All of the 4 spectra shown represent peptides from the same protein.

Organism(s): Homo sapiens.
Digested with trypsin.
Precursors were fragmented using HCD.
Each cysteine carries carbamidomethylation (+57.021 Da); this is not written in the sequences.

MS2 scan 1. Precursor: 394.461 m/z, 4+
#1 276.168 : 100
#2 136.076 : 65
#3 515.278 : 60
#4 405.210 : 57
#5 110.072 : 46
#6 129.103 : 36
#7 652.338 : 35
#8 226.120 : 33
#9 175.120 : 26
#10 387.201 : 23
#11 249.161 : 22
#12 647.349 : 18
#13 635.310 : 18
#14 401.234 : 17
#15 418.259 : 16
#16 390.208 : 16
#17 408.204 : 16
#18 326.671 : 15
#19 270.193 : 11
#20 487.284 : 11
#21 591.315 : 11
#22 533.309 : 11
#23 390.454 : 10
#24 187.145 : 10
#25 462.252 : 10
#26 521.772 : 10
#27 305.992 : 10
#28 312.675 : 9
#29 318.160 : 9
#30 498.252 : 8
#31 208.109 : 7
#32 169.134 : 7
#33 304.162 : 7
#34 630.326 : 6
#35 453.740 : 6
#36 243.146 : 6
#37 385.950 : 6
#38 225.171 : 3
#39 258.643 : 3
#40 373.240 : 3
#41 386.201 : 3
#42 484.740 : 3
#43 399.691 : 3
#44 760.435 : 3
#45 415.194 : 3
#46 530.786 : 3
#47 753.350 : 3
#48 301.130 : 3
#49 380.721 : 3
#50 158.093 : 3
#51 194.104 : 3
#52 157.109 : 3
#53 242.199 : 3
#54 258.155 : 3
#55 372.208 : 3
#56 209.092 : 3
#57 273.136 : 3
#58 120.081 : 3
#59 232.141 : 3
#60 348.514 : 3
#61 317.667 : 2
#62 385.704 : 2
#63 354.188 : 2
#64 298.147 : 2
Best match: RLMNHYINKETR
Posterior probability: 99%
Fragment ions: 276.168 y2 | 136.076 immonium Y | 515.278 b4 | 405.210 y3 | 110.072 immonium H | 652.338 b5 | 175.120 y1 | 387.201 y3-H2O | 647.349 y5 | 635.310 b5-NH3 | 401.234 b3 | 390.208 prec-NH3 4+ | 408.204 b6 2+ | 326.671 b5 2+ | 270.193 b2 | 487.284 a4 | 533.309 y4 | 462.252 y7 2+ | 521.772 b8 2+ | 318.160 b5-NH3 2+ | 498.252 b4-NH3 | 630.326 y5-NH3 | 453.740 y7-NH3 2+ | 243.146 internal NK | 258.643 y4-NH3 2+ | 373.240 a3 | 399.691 b6-NH3 2+ | 760.435 y6 | 530.786 y8 2+ | 301.130 internal HY | 380.721 y6 2+ | 158.093 y1-NH3 | 194.104 y3-H2O 2+ | 157.109 y1-H2O | 242.199 a2 | 258.155 y2-H2O | 372.208 y6-NH3 2+ | 273.136 internal HY-CO | 317.667 b5-H2O 2+ | 354.188 y8 3+

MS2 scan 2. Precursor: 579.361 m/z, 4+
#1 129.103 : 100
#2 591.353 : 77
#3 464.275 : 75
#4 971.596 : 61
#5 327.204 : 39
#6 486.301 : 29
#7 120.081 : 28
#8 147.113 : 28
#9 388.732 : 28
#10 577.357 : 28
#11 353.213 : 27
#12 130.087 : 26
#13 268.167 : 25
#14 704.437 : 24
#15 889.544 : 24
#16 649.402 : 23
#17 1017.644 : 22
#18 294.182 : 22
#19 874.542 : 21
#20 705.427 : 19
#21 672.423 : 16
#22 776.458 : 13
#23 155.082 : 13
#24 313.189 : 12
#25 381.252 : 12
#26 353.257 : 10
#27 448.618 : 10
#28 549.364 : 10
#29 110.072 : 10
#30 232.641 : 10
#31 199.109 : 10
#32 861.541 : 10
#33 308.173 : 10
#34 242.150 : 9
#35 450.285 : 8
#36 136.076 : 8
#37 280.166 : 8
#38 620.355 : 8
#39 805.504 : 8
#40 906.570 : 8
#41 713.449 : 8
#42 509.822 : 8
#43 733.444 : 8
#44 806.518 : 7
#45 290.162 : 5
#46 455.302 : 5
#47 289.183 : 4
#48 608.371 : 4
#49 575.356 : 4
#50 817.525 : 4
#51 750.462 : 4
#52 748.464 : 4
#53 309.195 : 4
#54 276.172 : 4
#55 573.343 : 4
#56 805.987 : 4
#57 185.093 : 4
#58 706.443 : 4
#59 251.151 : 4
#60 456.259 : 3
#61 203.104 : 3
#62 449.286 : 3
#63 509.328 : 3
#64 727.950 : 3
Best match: RGLHLQALKPTKPGLLPSLFK
Posterior probability: 99%
Fragment ions: 129.103 y1-H2O | 591.353 y5 | 464.275 b4 | 971.596 y9 | 327.204 internal KPT | 486.301 y9 2+ | 120.081 immonium F | 147.113 y1 | 388.732 b7 2+ | 577.357 b5 | 353.213 b6 2+ | 130.087 y1-NH3 | 268.167 internal PGL | 704.437 y6 | 889.544 b8 | 649.402 y12 2+ | 1017.644 b9 | 294.182 y2 | 874.542 y8 | 705.427 b6 | 672.423 b12 2+ | 776.458 b7 | 155.082 internal PG | 313.189 internal LQA | 381.252 internal PGLL | 448.618 b12 3+ | 549.364 a5 | 110.072 immonium H | 232.641 b4 2+ | 199.109 internal PT | 861.541 a8 | 308.173 internal GLH | 242.150 internal LQ | 805.504 y15 2+ | 713.449 y13 2+ | 455.302 internal KPTK | 289.183 b5 2+ | 608.371 b11 2+ | 575.356 b16 3+ | 817.525 y7 | 748.464 a7 | 309.195 internal KPT-H2O | 276.172 y2-H2O | 573.343 y5-H2O | 185.093 internal PS | 251.151 internal LH | 509.328 b9 2+

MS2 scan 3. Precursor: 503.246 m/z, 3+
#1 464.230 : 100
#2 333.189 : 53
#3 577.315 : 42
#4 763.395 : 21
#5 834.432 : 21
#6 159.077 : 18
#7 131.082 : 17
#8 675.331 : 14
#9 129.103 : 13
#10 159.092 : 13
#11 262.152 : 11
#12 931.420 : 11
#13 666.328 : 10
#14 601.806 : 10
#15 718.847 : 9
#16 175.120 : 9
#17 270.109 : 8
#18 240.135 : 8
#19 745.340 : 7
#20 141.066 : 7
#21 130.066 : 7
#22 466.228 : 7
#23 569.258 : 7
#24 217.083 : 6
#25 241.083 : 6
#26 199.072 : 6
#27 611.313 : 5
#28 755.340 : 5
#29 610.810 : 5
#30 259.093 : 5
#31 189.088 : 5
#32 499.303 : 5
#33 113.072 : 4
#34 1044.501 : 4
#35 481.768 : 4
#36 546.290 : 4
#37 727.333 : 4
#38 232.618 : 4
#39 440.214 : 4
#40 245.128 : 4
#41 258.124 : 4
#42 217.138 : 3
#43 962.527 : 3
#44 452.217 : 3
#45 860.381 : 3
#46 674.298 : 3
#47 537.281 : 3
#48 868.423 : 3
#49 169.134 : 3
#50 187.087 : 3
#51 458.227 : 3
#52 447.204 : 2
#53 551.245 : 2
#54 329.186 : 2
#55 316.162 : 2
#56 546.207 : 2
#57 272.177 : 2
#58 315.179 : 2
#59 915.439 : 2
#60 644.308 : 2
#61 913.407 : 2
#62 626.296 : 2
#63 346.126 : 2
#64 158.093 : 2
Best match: ASEEEKAWLMASR
Posterior probability: 99%
Fragment ions: 464.230 y4 | 333.189 y3 | 577.315 y5 | 763.395 y6 | 834.432 y7 | 159.077 b2 | 131.082 a2 | 675.331 y11 2+ | 159.092 immonium W | 262.152 y2 | 931.420 b8 | 666.328 y11-H2O 2+ | 601.806 y10-H2O 2+ | 718.847 y12 2+ | 175.120 y1 | 270.109 b3-H2O | 745.340 b7 | 141.066 b2-H2O | 217.083 internal SE | 241.083 internal EE-H2O | 199.072 internal SE-H2O | 611.313 y10 2+ isotope | 610.810 y10 2+ | 259.093 internal EE | 189.088 internal SE-CO | 499.303 internal KAWL | 1044.501 b9 | 481.768 y8 2+ | 546.290 y9 2+ | 727.333 b7-H2O | 232.618 y4 2+ | 245.128 y2-NH3 | 258.124 internal AW | 962.527 y8 | 674.298 b6 | 537.281 y9-H2O 2+ | 458.227 internal EEKA | 447.204 y4-NH3 | 316.162 y3-NH3 | 546.207 b5 | 315.179 y3-H2O | 913.407 b8-H2O | 346.126 internal SEE | 158.093 y1-NH3

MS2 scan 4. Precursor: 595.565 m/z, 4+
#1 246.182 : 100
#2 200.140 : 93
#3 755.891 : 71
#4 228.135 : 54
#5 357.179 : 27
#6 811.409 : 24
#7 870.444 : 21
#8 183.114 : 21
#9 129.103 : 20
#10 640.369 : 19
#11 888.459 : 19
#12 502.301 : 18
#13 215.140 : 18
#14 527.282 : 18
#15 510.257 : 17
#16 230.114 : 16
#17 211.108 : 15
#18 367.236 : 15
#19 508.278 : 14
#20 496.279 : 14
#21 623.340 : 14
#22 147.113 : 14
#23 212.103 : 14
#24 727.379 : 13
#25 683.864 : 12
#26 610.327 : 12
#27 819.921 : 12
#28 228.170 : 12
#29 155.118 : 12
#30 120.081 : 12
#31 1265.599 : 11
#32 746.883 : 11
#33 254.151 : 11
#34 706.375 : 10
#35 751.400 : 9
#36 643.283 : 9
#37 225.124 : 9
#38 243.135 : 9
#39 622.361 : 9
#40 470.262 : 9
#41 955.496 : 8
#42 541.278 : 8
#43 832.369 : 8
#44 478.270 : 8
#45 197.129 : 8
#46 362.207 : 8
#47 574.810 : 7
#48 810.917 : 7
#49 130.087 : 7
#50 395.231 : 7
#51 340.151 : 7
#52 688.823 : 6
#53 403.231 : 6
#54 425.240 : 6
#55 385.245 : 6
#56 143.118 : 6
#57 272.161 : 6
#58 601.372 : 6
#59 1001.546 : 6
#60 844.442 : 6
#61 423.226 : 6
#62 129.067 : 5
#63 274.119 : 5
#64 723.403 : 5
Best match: NLELGLTQGSFAFIHKDFDVK
Posterior probability: 99%
Fragment ions: 246.182 y2 | 200.140 a2 | 755.891 y13 2+ | 228.135 b2 | 357.179 b3 | 811.409 y14-NH3 2+ | 870.444 y15 2+ | 129.103 y1-H2O | 640.369 b6 | 888.459 y7 | 215.140 internal LT | 527.282 b5 | 510.257 b5-NH3 | 230.114 internal TQ | 211.108 b2-NH3 | 508.278 y4 | 623.340 b6-NH3 | 147.113 y1 | 212.103 internal TQ-H2O | 727.379 y12 2+ | 683.864 y11 2+ | 610.327 y10 2+ | 819.921 y14 2+ | 228.170 y2-H2O | 120.081 immonium F | 746.883 y13-H2O 2+ | 254.151 internal GLT-H2O | 751.400 y6 | 225.124 internal LE-H2O | 243.135 internal LE | 622.361 b6-H2O | 470.262 b4 | 955.496 y17 2+ | 197.129 internal LT-H2O | 574.810 y9 2+ | 810.917 y14-H2O 2+ | 130.087 y1-NH3 | 340.151 b3-NH3 | 385.245 internal LGLT | 272.161 internal GLT | 1001.546 y8 | 723.403 b7-H2O

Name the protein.
Protein Z-dependent protease inhibitor (SERPINA10, Q9UK55).

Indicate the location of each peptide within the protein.
ASEEEKAWLMASR (60-72), RGLHLQALKPTKPGLLPSLFK (126-146), NLELGLTQGSFAFIHKDFDVK (155-175), RLMNHYINKETR (203-214).

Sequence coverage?
That is 67 of 444 residues, so 15%.